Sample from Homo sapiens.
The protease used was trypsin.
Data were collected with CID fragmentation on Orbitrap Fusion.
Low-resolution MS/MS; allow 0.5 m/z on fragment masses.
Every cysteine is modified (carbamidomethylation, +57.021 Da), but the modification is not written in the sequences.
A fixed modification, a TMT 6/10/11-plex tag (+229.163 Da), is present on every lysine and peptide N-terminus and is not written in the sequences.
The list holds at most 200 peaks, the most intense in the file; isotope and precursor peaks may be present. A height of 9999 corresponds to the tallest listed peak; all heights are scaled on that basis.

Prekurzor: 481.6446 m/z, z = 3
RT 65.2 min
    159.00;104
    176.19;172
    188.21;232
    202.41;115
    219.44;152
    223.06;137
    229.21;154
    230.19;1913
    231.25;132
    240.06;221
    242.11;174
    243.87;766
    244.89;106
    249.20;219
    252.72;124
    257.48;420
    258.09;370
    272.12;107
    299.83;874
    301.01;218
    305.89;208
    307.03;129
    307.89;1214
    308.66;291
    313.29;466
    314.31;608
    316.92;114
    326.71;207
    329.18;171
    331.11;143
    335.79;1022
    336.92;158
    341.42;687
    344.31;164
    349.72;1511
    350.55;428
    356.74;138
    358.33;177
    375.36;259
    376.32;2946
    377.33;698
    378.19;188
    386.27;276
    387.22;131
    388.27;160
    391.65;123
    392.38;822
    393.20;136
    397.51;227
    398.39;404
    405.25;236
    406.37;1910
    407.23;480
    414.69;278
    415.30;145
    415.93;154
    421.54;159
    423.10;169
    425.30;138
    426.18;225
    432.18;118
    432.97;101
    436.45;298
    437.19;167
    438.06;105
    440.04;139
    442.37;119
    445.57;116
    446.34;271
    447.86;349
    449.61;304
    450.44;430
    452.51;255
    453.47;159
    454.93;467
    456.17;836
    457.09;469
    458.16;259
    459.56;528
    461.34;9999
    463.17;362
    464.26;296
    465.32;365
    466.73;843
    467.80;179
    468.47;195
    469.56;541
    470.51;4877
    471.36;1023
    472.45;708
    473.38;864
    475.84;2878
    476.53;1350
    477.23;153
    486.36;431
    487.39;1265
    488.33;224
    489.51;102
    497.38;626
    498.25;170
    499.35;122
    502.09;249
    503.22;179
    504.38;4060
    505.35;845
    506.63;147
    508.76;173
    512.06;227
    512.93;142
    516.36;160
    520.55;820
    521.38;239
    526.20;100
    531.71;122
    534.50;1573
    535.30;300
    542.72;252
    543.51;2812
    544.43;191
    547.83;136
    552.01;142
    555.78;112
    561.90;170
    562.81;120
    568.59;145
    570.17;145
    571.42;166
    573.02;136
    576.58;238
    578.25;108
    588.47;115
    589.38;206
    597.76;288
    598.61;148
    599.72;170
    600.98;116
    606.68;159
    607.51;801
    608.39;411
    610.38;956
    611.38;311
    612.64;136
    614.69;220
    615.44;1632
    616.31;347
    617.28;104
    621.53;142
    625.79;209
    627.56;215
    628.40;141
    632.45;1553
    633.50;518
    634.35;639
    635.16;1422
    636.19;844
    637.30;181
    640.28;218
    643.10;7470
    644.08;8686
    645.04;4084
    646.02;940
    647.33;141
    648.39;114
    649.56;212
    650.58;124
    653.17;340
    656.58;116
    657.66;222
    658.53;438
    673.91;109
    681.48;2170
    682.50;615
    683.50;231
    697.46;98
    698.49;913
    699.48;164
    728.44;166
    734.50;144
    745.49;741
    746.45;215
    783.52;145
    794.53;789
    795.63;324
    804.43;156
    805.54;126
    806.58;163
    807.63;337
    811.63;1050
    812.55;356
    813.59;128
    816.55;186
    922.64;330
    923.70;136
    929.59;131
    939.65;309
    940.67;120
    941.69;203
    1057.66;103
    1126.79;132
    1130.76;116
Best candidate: RQLALQQK
Confidence: high
Not ruled out: none
Modified residues: only the fixed ones
Calculated monoisotopic mass: 1441.9135 Da
Intensity explained: 36%
Order not shown by the fragments: Q2-L3
Fragment ions: 461.34 -> b6-18^2+ | 470.51 -> b6^2+ | 504.38 -> y2 | 376.32 -> y1 | 475.84 -> precursor-18^3+ | 406.37 -> b5^2+ | 615.44 -> y3-17 | 534.50 -> b7^2+ | 632.45 -> y3 | 349.72 -> b4^2+ | 487.39 -> y2-17 | 811.63 -> b5 | 610.38 -> b3-17 | 698.49 -> b4 | 505.35 -> y2 isotope | 745.49 -> y4 | 377.33 -> y1 isotope | 633.50 -> y3 isotope | 812.55 -> b5 isotope | 616.31 -> y3-17 isotope | 611.38 -> b3-17 isotope | 939.65 -> b6 | 386.27 -> b1 | 488.33 -> y2-17 isotope | 746.45 -> y4 isotope | 627.56 -> b3 | 699.48 -> b4 isotope | 940.67 -> b6 isotope